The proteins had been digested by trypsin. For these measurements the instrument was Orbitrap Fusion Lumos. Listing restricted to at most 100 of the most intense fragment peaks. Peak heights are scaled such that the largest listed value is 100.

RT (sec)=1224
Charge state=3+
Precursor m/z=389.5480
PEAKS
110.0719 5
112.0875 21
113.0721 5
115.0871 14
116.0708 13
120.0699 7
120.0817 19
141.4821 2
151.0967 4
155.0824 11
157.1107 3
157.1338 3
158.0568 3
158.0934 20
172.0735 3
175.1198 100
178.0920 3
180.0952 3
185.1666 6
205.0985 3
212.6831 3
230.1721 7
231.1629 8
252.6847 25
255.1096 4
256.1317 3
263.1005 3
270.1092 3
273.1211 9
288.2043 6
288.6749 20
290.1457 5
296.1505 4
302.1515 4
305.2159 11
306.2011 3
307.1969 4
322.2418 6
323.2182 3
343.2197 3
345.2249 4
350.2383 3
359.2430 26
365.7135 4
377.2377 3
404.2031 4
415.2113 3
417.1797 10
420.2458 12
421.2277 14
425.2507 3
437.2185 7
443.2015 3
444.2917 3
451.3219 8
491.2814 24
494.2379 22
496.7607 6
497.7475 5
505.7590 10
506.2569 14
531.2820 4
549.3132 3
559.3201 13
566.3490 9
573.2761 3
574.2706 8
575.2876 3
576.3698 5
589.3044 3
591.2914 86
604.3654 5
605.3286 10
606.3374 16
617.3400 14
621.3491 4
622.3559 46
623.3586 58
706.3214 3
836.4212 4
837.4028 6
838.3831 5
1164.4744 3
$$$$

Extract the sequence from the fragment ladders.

Precursor m/z 389.5480 at 3+ works out to 1165.622 Da neutral mass.

y series | from C-terminus | start H2O + H+ (19.018):
y1 175.1198: +156.1020 = R
y2 290.1457: +115.0259 = D
y3 437.2185: +147.0728 = F
y4 494.2379: +57.0194 = G
y5 591.2914: +97.0535 = P
y6 706.3214: +115.0300 = D
What is left from the last y ion to MH+: 460.31 = R with the terminal +304.21

The matched peptide reads (+304.21)-RDPGFDR and has a calculated mass of 1165.616 Da.

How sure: 99%
Labelled peaks: 112.09: immonium R-17 | 120.08: immonium F | 157.11: y_1-18 | 158.09: y_1-17 | 175.12: y_1 | 231.16: b_1(2+) | 270.11: int(DPG) | 273.12: y_2-17 | 288.67: b_2(2+) | 290.15: y_2 | 296.15: y_5(2+) | 302.15: int(PGF) | 305.22: cleaved tag | 365.71: b_4(2+) | 417.18: int(DPGF) | 437.22: y_3 | 494.24: y_4 | 496.76: b_6(2+) | 559.32: b_2-17 | 573.28: y_5-18 | 574.27: y_5-17 | 591.29: y_5 | 706.32: y_6